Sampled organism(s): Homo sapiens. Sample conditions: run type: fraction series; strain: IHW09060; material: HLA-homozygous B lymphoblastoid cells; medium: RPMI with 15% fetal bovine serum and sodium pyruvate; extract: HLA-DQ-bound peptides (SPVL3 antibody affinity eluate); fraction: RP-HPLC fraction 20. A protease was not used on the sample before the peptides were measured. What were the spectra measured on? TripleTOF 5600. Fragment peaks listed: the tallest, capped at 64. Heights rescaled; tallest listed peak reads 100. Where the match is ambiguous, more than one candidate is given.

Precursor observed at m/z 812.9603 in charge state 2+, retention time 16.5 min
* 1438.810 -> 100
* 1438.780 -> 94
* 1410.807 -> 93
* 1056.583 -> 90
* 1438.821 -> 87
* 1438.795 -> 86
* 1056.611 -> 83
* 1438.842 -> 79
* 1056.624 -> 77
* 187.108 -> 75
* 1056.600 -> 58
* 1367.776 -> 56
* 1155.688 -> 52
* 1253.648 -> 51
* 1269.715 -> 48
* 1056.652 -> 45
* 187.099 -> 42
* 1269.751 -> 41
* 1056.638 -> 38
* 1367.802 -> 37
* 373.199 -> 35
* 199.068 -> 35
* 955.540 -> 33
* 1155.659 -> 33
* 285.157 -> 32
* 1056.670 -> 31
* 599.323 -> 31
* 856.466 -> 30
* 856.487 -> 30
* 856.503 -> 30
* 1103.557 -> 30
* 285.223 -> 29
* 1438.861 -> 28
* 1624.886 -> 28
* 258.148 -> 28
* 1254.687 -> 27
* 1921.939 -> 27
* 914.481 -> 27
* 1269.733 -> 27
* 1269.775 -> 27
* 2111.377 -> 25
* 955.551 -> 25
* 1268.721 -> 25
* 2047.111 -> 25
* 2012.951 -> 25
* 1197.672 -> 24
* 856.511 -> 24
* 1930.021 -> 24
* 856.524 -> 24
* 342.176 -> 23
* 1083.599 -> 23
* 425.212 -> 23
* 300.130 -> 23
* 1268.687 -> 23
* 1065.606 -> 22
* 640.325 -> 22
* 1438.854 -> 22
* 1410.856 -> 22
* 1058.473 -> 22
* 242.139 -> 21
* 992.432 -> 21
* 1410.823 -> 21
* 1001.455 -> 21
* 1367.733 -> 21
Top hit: AVGQNVTVTERVLAPA [0.99]
Precursor error: +7.2 ppm | Explained intensity: 24% | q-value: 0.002 | Protein match: Desmoglein-2 (DSG2, Q14126) | Species: Homo sapiens | Precursor neutral mass: 1623.906 Da | Residues the ladder does not order: A1-Q4, T9-V12, P15-A16
Marked peaks: 187.11 y2+ | 258.15 y3+ | 856.49 y8+ | 955.55 y9+ | 1056.60 y10+ | 1155.66 y11+ | 1254.69 b12+ | 1269.72 y12+ | 1367.78 b13+ | 1410.81 a14+ | 1438.80 b14+ | 1624.89 prec+